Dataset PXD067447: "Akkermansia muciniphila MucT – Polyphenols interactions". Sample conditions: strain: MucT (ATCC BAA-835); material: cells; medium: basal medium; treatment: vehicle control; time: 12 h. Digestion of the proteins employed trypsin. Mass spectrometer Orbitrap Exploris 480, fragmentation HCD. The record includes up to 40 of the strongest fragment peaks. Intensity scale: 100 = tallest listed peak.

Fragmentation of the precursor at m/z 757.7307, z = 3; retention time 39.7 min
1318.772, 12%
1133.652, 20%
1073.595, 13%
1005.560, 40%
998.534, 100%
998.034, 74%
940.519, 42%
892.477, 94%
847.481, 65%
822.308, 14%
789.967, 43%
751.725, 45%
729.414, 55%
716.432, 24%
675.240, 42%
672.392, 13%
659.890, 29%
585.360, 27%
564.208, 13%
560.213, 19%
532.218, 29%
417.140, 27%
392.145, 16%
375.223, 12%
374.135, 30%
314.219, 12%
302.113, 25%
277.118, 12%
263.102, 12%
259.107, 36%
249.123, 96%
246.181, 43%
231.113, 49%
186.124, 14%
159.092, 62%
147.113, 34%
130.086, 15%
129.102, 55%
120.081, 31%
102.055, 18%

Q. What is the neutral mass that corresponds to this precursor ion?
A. From (m/z − 1.00728) × 3 we get 2270.170 Da.

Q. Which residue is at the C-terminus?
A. The residue is lysine (K).

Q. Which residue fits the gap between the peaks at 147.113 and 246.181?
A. Observed 99.068, residue mass 99.068, matched to valine (V).

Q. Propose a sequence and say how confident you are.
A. EFDWDFIGKKIYGSPIEVK
Assignment confidence: 99%

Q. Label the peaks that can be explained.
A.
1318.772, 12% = y12
1133.652, 20% = y10
1073.595, 13% = n/a
1005.560, 40% = y9
998.534, 100% = y17 2+ iso1
998.034, 74% = y17 2+
940.519, 42% = y16 2+
892.477, 94% = y8
847.481, 65% = y15 2+
822.308, 14% = b6-H2O
789.967, 43% = y14 2+
751.725, 45% = prec-H2O 3+
729.414, 55% = y7
716.432, 24% = y13 2+
675.240, 42% = b5-H2O
672.392, 13% = y6
659.890, 29% = y12 2+
585.360, 27% = y5
564.208, 13% = internal-FDWD
560.213, 19% = b4-H2O
532.218, 29% = n/a
417.140, 27% = internal-DWD
392.145, 16% = b3
375.223, 12% = y3
374.135, 30% = b3-H2O
314.219, 12% = internal-GKK
302.113, 25% = internal-DW
277.118, 12% = b2
263.102, 12% = internal-FD
259.107, 36% = b2-H2O
249.123, 96% = a2
246.181, 43% = y2
231.113, 49% = n/a
186.124, 14% = internal-GK
159.092, 62% = Imm-W
147.113, 34% = y1
130.086, 15% = y1-NH3
129.102, 55% = y1-H2O
120.081, 31% = Imm-F
102.055, 18% = a1

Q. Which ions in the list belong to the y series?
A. y1, y2, y3, y5, y6, y7, y8, y9, y10, y12, y13, y14, y15, y16 and y17.

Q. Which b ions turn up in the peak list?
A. b2 and b3.

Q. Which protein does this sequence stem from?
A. ROK family protein (Amuc_0590, B2UPF0), residues 110 to 128.